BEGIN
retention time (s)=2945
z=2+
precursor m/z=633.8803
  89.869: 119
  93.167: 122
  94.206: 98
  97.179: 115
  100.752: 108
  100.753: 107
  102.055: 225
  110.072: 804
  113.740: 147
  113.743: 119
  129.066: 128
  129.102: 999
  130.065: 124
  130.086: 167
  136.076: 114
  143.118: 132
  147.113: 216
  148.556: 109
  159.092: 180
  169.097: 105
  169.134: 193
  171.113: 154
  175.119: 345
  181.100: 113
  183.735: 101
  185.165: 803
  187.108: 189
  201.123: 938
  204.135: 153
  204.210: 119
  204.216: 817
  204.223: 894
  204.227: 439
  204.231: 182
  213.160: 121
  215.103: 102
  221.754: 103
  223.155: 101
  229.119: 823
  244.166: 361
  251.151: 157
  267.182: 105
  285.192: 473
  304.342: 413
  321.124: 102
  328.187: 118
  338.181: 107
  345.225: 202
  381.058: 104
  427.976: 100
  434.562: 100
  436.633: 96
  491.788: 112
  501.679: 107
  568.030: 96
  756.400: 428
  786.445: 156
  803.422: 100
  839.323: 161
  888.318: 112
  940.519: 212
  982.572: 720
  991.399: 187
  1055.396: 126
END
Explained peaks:
mz,ion
169.097,b2-NH3
175.119,y1
267.182,b3-H2O
285.192,b3
345.225,y3
491.788,y9++
786.445,y7
982.572,y9
Candidate: KGVPVQVVDVAR [fairly high, 90%]
PTMs: none
Mass error: +0.4 ppm
Intensity explained: 14%
Backbone bonds with an ion: 4 of 11
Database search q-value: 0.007
Residues whose order the peaks leave open: K1-V3, P4-V5, Q6-D9, V10-A11

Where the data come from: Digestion of the proteins employed trypsin. MS used: Q Exactive.